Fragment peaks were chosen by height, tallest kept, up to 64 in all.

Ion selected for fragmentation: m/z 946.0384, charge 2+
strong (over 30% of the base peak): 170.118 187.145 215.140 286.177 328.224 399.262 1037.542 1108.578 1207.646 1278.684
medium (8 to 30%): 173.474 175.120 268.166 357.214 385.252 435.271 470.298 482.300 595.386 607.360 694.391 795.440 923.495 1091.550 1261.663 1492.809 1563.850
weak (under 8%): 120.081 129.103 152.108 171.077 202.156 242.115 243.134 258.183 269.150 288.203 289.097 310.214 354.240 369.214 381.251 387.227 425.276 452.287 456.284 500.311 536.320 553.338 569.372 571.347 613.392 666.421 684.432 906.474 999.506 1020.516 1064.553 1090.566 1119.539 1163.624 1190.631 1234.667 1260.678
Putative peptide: TLLAK[hydroxyisobutyryl]AVANQTSATFLR 0.90
Modified residues: hydroxyisobutyrylation on K5
Elemental formula: C84H143N23O26
Calculated monoisotopic mass: 1890.0575 Da
Error: +2.5 ppm
Intensity explained: 81%
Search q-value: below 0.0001
Protein match: 26S proteasome regulatory subunit 4 (Psmc1, P62192)
Position in protein: 233-249
Species: Mus musculus
Measured neutral mass: 1890.062 Da
Order taken from the database: T1-L2
Ion assignments:
175.120: y1+
288.203: y2+
435.271: y3+
536.320: y4+
607.360: y5+
694.391: y6+
795.440: y7+
923.495: y8+
1037.542: y9+
1108.578: y10+
1207.646: y11+
1278.684: y12+
1492.809: y13+
1563.850: y14+
215.140: b2+
328.224: b3+
399.262: b4+
613.392: b5+
684.432: b6+
906.474: y8-NH3+
1020.516: y9-NH3+
1090.566: y10-H2O+
1091.550: y10-NH3+
1190.631: y11-NH3+
1260.678: y12-H2O+
1261.663: y12-NH3+
310.214: b3-H2O+
381.251: b4-H2O+
595.386: b5-H2O+
666.421: b6-H2O+
187.145: a2+
258.183: AK[hydroxyisobutyryl]-CO internal
286.177: AK[hydroxyisobutyryl] internal
357.214: AK[hydroxyisobutyryl]A internal
456.284: AK[hydroxyisobutyryl]AV internal
470.298: LAK[hydroxyisobutyryl]A internal
120.081: immonium F

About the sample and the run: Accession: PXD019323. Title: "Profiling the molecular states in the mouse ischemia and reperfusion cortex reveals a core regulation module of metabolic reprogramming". Sampled organism(s): Mus musculus. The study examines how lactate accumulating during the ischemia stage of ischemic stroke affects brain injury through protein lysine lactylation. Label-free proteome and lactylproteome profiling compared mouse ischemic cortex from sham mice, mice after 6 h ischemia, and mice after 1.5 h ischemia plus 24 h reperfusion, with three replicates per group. The proteins underwent trypsin digestion. Fragmentation was carried out by HCD, with Q Exactive Plus as the instrument.